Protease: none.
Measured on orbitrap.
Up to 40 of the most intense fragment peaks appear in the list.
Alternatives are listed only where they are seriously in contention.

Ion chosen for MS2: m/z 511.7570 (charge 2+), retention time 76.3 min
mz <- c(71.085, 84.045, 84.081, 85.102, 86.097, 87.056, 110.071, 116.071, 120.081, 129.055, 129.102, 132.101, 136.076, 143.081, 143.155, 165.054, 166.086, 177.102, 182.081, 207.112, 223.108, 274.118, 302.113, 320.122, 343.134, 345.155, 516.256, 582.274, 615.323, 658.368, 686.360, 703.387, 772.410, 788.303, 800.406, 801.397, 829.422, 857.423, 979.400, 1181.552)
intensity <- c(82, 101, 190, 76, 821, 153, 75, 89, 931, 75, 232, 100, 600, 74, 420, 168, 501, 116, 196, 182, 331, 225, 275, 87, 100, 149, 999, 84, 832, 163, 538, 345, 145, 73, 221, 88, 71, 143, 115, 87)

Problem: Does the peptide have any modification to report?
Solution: No.

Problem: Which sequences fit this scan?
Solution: RFPDVANGF
P(correct): 0.99

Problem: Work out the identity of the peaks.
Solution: N immonium at 87.056, F immonium at 120.081, y1 at 166.086, y2 at 223.108, y3-NH3 at 320.122, b4 at 516.256, b5 at 615.323, a6 at 658.368, b6 at 686.360, a7 at 772.410, b7 at 800.406, b8 at 857.423

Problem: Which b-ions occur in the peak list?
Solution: b4, b5, b6, b7 and b8.

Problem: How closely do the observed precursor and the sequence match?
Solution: The computed m/z is 511.7563; the error is therefore +1.3 ppm.

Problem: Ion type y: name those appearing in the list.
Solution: y1 and y2.